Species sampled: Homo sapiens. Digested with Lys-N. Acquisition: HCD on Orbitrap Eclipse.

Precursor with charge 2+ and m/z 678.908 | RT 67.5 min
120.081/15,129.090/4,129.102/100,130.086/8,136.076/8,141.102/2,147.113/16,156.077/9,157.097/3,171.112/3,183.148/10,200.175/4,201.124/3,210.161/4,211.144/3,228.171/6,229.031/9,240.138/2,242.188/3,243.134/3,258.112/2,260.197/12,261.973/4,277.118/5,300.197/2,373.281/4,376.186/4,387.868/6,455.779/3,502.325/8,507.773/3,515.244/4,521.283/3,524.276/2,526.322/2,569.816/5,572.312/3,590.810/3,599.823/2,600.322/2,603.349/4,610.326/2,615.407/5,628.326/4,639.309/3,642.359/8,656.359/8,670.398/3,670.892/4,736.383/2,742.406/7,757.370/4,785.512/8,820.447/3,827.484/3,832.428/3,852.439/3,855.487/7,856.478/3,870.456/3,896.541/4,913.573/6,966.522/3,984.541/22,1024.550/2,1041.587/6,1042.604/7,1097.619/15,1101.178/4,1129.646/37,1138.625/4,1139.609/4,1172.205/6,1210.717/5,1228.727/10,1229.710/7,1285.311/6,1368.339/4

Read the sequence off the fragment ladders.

From precursor m/z 678.908 and charge 2+, the neutral mass comes to 1355.801 Da.

y ions, from the C-terminus, starting at water plus a proton (19.018):
y1 147.113: +128.095 = K
y2 260.197: +113.084 = L/I
y3 373.281: +113.084 = L/I
y4 502.325: +129.044 = E
y5 615.407: +113.082 = L/I
y7 785.512: +170.105 = a gap that fits A + V, or G + L/I (order open)
y8 913.573: +128.061 = Q
y9 1042.604: +129.031 = E
y10 1129.646: +87.042 = S
The whole peptide (MH+) lies 227.16 above the last y ion, matching a gap that fits K + V (order open)

Reading the b ions from the N-terminus, with a proton (1.007) as the start:
b2 228.171: +227.164 = a gap that fits K + V (order open)
b? 742.406: +514.235 = residues left unassigned
b? 855.487: +113.081 = L/I
b? 984.541: +129.054 = E
b? 1097.619: +113.078 = L/I
Delta mass, final b ion to full peptide (MH+ minus water): 241.18 = a gap that fits K + L/I (order open)

What the steps support is [227.164]SEQ[170.105]LELLK; they leave the rest open. L is written for L/I.

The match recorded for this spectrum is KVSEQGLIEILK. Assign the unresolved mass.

KV weighs 227.163, for the gap of 227.164.
GL weighs 170.106, for the gap of 170.105.
The whole peptide comes to 1355.802 Da, against 1355.801 measured.

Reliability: 0.99
Peak assignments:
y1 147.113
y2 260.197
y3 373.281
y4 502.325
y5 615.407
y7 785.512
y8 913.573
y9 1042.604
y10 1129.646
b2 228.171
b7 742.406
b8 855.487
b9 984.541
b10 1097.619
y1-18 129.102
y1-17 130.086
y2-18 242.188
y8-17 896.541
b2-18 210.161
b2-17 211.144
b9-18 966.522
a2 200.175
prec-17^2+ 670.398